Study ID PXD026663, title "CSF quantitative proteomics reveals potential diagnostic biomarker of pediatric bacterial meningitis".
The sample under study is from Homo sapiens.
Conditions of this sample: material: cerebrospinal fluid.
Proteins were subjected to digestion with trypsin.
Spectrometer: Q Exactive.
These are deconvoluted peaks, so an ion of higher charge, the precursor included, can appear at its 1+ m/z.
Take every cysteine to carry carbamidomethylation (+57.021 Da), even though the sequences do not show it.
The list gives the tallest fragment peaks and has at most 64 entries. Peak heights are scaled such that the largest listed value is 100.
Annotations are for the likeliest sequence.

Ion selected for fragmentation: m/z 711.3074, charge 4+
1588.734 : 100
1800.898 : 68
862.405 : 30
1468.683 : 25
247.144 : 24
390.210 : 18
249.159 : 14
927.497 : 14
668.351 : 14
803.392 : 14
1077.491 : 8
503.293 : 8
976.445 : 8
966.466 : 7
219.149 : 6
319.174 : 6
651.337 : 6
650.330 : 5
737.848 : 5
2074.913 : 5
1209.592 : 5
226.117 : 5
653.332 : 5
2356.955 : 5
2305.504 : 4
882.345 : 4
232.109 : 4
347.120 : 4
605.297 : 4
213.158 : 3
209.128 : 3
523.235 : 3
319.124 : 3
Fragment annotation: 319.174 [y3 +GSR], 390.210 [y4 +A], 503.293 [y5 +L], 803.392 [y8 +GNE], 966.466 [y9 +Y], 1209.592 [y11 +DK], 605.297 [y11++], 1468.683 [y13 +CV], 882.345 [b9-H2O]
Putative peptide: ATQCHGSTGQCWCVDKYGNELAGSR
ID confidence: 90%
Mods: only the fixed ones | Elemental formula: C115H176N38O41S3 | Theoretical neutral mass: 2841.2017 Da | Bonds covered: 7 of 24 | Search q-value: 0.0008 | From protein: Testican-1 (SPOCK1, Q08629) | Position in protein: 345-369 | Taxon: Homo sapiens | Stretches of unproven order: A1-W12, C13-V14, D15-K16, G18-E20, G23-R25